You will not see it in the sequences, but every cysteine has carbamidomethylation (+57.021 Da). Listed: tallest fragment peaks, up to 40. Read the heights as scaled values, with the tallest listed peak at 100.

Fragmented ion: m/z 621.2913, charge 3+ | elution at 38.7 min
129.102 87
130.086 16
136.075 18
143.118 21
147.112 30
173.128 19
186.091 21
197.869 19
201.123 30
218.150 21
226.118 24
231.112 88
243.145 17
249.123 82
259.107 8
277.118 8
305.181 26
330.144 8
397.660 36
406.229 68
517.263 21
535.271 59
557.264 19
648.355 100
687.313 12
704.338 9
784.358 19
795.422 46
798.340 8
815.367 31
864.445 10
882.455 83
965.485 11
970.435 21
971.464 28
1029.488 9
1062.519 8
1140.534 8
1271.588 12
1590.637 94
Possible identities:
* EFADKNQM(+15.99)SFIETSAK 99%
Monoisotopic mass: 1860.8564 Da
Mass error: -2.3 ppm
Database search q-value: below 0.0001
Protein: Putative rab15, 13, 10, 1, 35, 5, and (A0A3Q0KV72)
Location: 138-153
Protein's organism: Schistosoma mansoni
Neutral mass: 1860.852 Da
Peaks accounted for:
* 129.10 = y1-H2O
* 130.09 = y1-NH3
* 147.11 = y1
* 201.12 = y2-NH3
* 218.15 = y2
* 243.15 = internal KN
* 249.12 = a2
* 259.11 = b2-H2O
* 277.12 = b2
* 305.18 = y3
* 330.14 = b3-H2O
* 406.23 = y4
* 517.26 = y5-H2O
* 535.27 = y5
* 648.36 = y6
* 687.31 = b6-H2O
* 795.42 = y7
* 815.37 = b7-H2O
* 864.45 = y8-H2O
* 882.46 = y8
* 965.49 = y9-CH4SO
* 1029.49 = y9
* 1271.59 = y11

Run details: Organism(s): Schistosoma mansoni. Conditions of this sample: material: esophageal fragment of adult worm; time: adult, 45 days after mouse infection. Proteolysis: trypsin. MS/MS acquired on Q Exactive HF.